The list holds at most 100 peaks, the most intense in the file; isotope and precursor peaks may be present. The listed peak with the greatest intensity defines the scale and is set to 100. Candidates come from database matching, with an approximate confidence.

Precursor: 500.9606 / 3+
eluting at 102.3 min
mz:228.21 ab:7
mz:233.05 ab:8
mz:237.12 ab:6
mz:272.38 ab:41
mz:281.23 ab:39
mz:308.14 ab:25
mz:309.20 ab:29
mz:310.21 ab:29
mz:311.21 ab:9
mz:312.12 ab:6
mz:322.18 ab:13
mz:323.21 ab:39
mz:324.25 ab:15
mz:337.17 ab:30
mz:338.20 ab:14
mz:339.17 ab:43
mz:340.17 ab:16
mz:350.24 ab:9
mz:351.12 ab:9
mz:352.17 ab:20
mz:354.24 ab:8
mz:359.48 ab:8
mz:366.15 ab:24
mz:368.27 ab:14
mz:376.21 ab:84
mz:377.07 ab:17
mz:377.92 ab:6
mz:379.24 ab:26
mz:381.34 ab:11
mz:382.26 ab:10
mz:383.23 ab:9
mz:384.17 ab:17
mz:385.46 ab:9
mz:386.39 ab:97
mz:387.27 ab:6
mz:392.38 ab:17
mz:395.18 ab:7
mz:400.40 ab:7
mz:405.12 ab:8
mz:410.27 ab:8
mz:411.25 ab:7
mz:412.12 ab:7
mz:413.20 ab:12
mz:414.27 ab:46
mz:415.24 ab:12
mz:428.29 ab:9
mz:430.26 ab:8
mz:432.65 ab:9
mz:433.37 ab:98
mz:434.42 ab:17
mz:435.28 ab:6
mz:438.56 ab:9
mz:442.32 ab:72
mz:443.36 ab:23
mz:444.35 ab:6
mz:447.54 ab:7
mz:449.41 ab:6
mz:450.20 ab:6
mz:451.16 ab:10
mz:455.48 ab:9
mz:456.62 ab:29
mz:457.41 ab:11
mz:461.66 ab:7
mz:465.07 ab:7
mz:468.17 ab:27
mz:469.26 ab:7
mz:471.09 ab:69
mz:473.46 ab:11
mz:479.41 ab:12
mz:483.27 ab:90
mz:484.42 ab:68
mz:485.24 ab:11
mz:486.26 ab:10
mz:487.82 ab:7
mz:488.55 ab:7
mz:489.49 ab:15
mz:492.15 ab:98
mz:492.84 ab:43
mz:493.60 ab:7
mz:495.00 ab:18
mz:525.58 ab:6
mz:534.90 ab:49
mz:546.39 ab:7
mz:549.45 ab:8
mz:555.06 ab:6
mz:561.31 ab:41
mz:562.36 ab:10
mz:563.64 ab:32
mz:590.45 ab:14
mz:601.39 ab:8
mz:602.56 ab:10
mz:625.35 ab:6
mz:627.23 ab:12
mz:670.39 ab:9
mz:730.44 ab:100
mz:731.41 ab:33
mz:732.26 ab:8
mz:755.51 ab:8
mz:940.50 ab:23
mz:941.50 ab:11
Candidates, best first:
1. (+229.16)-EEIEPLQGK(+229.16) (confidence 0.99)
Modified residues: a TMT 6/10/11-plex tag on the N-terminus and a TMT 6/10/11-plex tag on K9 | Monoisotopic mass: 1499.8601 Da | Error: -0.1 ppm | Matched intensity: 36% | Bonds covered: 6 of 8 | Observed mass: 1499.860 Da | Order not shown by the fragments: E1-I3
Ion assignments:
376.21 y1 +K(+229.16)
433.37 y2 +G
561.31 y3 +Q
281.23 y3 2+
386.39 y5 2+ +PL
601.39 b3 +(+229.16)-EEI
730.44 b4 +E
414.27 b5 2+ +P
940.50 b6 +L
471.09 b6 2+
534.90 b7 2+ +Q
563.64 b8 2+ +G
377.07 y1 iso1
434.42 y2 iso1
562.36 y3 iso1
731.41 b4 iso1
941.50 b6 iso1

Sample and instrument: In terms of species, the sample is from Homo sapiens. The sample was digested using trypsin. Spectra were acquired by CID fragmentation; the instrument was Orbitrap Fusion. Fragment masses are of low resolution, good to about 0.5 m/z.